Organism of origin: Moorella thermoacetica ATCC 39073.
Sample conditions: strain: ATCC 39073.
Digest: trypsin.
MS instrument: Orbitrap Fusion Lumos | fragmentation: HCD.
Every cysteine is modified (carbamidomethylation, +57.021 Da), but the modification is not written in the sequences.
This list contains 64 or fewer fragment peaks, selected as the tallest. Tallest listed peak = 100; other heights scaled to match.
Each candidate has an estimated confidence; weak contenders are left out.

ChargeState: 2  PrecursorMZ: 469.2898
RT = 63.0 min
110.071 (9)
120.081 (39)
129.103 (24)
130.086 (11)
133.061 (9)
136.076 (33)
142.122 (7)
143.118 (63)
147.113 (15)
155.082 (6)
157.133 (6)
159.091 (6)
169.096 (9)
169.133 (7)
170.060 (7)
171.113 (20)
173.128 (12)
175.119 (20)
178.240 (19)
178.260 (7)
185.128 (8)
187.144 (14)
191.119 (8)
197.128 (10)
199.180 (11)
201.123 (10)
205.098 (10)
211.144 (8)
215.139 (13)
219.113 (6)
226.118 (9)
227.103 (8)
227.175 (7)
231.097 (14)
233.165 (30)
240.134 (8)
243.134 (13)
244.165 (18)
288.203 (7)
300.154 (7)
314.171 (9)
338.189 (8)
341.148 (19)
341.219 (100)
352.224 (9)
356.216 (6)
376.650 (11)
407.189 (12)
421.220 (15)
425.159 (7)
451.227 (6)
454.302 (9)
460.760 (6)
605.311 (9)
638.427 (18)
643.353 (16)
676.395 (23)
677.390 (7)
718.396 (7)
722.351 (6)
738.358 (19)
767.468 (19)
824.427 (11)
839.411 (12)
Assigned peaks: [(147.113, "y1"), (244.165, "y2"), (341.219, "y3"), (454.302, "y4"), (638.427, "y6"), (767.468, "y7"), (171.113, "b2"), (300.154, "b3"), (129.103, "y1-H2O"), (130.086, "y1-NH3"), (143.118, "a2"), (314.171, "internal LEA")]
ID: GLEALLPPK [99%]
Monoisotopic mass: 936.5644 Da
Precursor mass error: +0.7 ppm
Bonds covered: 6 of 8
Observed mass: 936.565 Da